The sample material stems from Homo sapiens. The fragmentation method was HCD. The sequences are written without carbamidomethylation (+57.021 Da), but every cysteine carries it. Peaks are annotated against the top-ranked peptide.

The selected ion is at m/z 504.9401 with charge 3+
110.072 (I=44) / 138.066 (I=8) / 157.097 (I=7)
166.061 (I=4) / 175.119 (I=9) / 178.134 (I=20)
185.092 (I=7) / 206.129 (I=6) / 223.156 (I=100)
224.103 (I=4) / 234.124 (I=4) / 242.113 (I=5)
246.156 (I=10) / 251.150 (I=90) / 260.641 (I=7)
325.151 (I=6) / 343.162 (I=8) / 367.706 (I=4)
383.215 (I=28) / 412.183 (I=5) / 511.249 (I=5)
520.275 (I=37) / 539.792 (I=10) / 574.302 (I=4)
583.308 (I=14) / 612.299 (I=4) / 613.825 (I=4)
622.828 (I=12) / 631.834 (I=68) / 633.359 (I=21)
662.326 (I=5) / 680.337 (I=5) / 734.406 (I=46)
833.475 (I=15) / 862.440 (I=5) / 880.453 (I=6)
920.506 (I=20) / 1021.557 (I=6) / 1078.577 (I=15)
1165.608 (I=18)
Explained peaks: 175.119 -> y1 +R, 246.156 -> y2 +A, 383.215 -> y3 +H, 520.275 -> y4 +H, 260.641 -> y4++, 633.359 -> y5 +L, 734.406 -> y6 +T, 367.706 -> y6++, 833.475 -> y7 +V, 920.506 -> y8 +S, 1021.557 -> y9 +T, 1078.577 -> y10 +G, 539.792 -> y10++, 1165.608 -> y11 +S, 583.308 -> y11++, 631.834 -> y12++ +P, 251.150 -> b2 +HL, 680.337 -> b7, 880.453 -> b9 +VT, 574.302 -> y11-H2O++, 622.828 -> y12-H2O++, 662.326 -> b7-H2O, 862.440 -> b9-H2O, 223.156 -> a2, 157.097 -> internal-PS-CO, 185.092 -> internal-PS, 224.103 -> internal-PSG-H2O, 242.113 -> internal-PSG, 343.162 -> internal-PSGT, 110.072 -> immonium H
Best hit: HLPSGTSVTLHHAR, 0.99
PTMs: none; Formula: C65H105N23O19; Calculated mass: 1511.7957 Da; Precursor error: +1.8 ppm; Taxon: Homo sapiens